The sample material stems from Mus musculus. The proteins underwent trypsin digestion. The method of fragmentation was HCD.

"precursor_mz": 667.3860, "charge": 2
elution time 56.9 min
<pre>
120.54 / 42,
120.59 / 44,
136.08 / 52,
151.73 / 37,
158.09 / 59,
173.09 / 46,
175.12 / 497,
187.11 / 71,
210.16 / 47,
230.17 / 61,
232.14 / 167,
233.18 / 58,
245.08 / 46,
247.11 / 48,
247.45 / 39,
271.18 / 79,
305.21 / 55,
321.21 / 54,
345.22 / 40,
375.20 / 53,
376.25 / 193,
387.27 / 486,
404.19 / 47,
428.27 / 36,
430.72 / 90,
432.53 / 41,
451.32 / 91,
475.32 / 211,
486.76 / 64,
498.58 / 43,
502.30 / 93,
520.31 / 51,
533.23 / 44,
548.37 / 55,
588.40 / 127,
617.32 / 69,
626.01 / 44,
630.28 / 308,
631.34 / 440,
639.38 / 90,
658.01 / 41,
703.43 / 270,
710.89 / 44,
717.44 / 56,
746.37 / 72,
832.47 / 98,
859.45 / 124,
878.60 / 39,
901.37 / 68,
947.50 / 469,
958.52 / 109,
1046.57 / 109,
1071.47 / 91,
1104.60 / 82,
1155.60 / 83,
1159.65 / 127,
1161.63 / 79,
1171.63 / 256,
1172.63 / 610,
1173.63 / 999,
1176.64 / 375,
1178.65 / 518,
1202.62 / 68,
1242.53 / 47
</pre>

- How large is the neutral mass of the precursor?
  In daltons, 1332.757, from (m/z − 1.00728) × 2.

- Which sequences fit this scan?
  (tmtpro)-AVLELEAER
Match confidence: 99%

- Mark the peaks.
  175.12 y1+, 475.32 b2+, 376.25 b1+, 1159.65 b8+, 588.40 b3+, 859.45 y7+, 958.52 y8+, 746.37 y6+, 617.32 y5+, 158.09 y1-NH3+, 717.44 b4+, 305.21 intact tag, 375.20 y3+

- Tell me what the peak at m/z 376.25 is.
  The m/z 376.25 peak is b1+, meaning the first residue (A), charge 1+.

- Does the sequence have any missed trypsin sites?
  There are none.

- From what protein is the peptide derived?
  Helicase-like transcription factor (Hltf, Q6PCN7), residues 566 to 574.

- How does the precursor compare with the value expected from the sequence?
  theoretical_mz=667.3860; error=+0.1 ppm.